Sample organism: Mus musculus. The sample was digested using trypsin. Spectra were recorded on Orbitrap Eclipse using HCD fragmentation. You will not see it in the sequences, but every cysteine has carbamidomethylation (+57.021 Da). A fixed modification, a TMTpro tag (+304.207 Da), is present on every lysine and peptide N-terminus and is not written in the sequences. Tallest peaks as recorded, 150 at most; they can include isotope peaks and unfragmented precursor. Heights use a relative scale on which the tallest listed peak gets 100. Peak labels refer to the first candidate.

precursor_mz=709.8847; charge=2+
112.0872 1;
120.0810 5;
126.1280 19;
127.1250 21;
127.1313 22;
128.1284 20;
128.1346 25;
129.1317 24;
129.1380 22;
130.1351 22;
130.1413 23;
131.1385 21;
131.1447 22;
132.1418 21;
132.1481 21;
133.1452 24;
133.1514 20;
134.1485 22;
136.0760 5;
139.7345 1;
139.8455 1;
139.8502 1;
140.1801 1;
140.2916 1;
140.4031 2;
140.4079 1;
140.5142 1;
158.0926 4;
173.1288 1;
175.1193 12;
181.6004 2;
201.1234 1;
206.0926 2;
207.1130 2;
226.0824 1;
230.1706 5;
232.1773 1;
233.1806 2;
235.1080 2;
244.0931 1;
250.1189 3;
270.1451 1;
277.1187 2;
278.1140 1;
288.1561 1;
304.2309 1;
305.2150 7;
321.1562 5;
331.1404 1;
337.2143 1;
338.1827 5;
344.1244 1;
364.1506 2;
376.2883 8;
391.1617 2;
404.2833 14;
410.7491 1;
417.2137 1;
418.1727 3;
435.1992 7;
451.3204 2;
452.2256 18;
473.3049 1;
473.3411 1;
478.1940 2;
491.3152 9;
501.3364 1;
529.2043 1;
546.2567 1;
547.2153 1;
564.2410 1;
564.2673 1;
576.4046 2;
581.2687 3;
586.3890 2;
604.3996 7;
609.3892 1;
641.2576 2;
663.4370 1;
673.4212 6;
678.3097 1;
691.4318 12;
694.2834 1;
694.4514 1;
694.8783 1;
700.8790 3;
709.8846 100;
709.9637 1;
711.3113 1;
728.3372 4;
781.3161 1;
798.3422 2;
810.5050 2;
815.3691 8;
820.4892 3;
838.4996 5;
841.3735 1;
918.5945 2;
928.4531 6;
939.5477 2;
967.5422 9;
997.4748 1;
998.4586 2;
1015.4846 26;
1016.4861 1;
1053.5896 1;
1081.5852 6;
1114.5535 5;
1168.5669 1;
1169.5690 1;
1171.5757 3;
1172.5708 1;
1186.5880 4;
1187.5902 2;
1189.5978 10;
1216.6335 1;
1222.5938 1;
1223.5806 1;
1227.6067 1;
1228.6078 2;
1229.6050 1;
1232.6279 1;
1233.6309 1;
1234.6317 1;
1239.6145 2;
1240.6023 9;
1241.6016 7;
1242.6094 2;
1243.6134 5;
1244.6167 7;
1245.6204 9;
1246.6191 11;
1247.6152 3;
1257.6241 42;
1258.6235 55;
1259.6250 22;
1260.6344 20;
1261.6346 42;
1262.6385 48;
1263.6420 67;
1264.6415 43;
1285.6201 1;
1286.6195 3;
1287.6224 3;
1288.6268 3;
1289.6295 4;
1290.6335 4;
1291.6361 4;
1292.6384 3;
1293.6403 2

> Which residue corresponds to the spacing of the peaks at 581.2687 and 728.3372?
The two peaks differ by 147.0685; this matches phenylalanine (F), residue mass 147.0684.

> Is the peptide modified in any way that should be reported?
None to report.

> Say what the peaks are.
112.09 = immonium R-NH3 | 120.08 = immonium F | 126.13 = reporter ion | 127.13 = reporter ion | 127.13 = reporter ion | 128.13 = reporter ion | 128.13 = reporter ion | 129.13 = reporter ion | 129.14 = reporter ion | 130.14 = reporter ion | 130.14 = reporter ion | 131.14 = reporter ion | 131.14 = reporter ion | 132.14 = reporter ion | 132.15 = reporter ion | 133.15 = reporter ion | 133.15 = reporter ion | 134.15 = reporter ion | 136.08 = immonium Y | 158.09 = y1-NH3+ | 175.12 = y1+ | 270.15 = SIS-H2O internal | 288.16 = SIS internal | 305.22 = tag ion | 321.16 = y2-NH3+ | 338.18 = y2+ | 364.15 = SFE internal | 376.29 = a1+ | 391.16 = FEN internal | 404.28 = b1+ | 435.20 = y3-NH3+ | 452.23 = y3+ | 473.30 = b2-H2O+ | 478.19 = SFEN internal | 491.32 = b2+ | 564.24 = y4-NH3+ | 576.40 = a3+ | 581.27 = y4+ | 586.39 = b3-H2O+ | 604.40 = b3+ | 663.44 = a4+ | 673.42 = b4-H2O+ | 691.43 = b4+ | 700.88 = p-H2O++ | 709.88 = p++ | 728.34 = y5+ | 798.34 = y6-NH3+ | 810.51 = a5+ | 815.37 = y6+ | 820.49 = b5-H2O+ | 838.50 = b5+ | 928.45 = y7+ | 939.55 = a6+ | 967.54 = b6+ | 997.47 = y8-H2O+ | 998.46 = y8-NH3+ | 1015.48 = y8+ | 1016.49 = y8+ isotope | 1053.59 = a7+ | 1081.59 = b7+

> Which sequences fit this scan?
VSISFENYR [99%]

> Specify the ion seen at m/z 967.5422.
The ion observed at m/z 967.5422 is b6+. It represents the first 6 residues (VSISFE), charge 1+.

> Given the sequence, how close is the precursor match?
The calculated m/z equals 709.8836; accordingly, the error equals +1.6 ppm.

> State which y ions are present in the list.
y1, y2, y3, y4, y5, y6, y7 and y8.